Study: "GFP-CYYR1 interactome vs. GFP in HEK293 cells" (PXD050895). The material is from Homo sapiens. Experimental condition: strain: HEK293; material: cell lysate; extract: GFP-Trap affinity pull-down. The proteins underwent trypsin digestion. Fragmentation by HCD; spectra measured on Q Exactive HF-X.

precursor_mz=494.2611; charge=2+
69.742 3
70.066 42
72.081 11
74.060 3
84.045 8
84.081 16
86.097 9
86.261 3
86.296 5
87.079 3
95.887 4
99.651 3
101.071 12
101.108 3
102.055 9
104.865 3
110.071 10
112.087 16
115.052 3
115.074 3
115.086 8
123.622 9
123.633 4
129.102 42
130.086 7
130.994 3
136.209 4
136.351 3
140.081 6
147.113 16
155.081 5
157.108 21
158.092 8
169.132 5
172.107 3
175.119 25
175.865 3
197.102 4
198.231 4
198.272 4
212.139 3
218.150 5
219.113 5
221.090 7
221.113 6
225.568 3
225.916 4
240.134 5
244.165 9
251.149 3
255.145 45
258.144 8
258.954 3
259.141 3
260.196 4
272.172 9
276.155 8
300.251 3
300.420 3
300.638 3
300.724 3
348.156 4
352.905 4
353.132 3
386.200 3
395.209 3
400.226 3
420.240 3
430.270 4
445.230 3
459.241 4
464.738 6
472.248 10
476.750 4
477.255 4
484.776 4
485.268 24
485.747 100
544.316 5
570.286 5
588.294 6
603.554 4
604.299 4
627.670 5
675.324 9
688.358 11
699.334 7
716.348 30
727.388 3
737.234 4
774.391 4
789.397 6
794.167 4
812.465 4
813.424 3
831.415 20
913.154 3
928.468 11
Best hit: RGVACTQPR
Confidence in the match: 99%
Mods: none
Formula: C39H70N16O12S
Calculated monoisotopic mass: 986.5080 Da
Precursor error: -0.3 ppm
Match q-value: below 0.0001
From protein: ATP-dependent RNA helicase DHX15 (DHX15, O43143)
Location: 186-194
Species: Homo sapiens
Peak annotations:
175.119: y_1
272.172: y_2
400.226: y_3
675.324: y_6
774.391: y_7
831.415: y_8
588.294: b_6
716.348: b_7
157.108: y_1-18
158.092: y_1-17
255.145: y_2-17
197.102: b_2-17
570.286: b_6-18
688.358: a_7
485.747: precursor-17^2
70.066: imm P
72.081: imm V
74.060: imm T
84.045: imm Q-17
101.071: imm Q
112.087: imm R-17